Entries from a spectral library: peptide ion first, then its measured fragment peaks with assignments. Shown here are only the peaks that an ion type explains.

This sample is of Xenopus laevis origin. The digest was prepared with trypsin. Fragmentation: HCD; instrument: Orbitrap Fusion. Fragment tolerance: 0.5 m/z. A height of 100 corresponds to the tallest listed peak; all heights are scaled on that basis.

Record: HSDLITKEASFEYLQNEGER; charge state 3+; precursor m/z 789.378
136.06: 35 = Imm-Y; 175.14: 62 = y1; 225.11: 41 = b2; 340.10: 25 = b3; 453.17: 56 = b4; 498.32: 38 = b9(2+); 538.27: 29 = a5; 566.25: 85 = b5;
604.18: 60 = y5; 615.59: 65 = b11(2+); 649.29: 50 = b6-H2O; 667.33: 54 = b6; 732.24: 83 = y6; 783.63: 58 = parent-H2O(3+); 818.32: 26 = b14(2+); 845.36: 96 = y7;
846.28: 32 = y7 iso1; 901.26: 24 = y15(2+); 957.49: 28 = y16(2+); 1008.30: 100 = y8; 1082.37: 32 = b10; 1115.15: 49 = y19(2+); 1137.39: 67 = y9; 1138.41: 39 = y9 iso1;
1284.43: 26 = y10; 1371.53: 41 = y11; 1442.57: 31 = y12; 1443.48: 29 = y12 iso1; 1571.59: 25 = y13
ID confidence: confident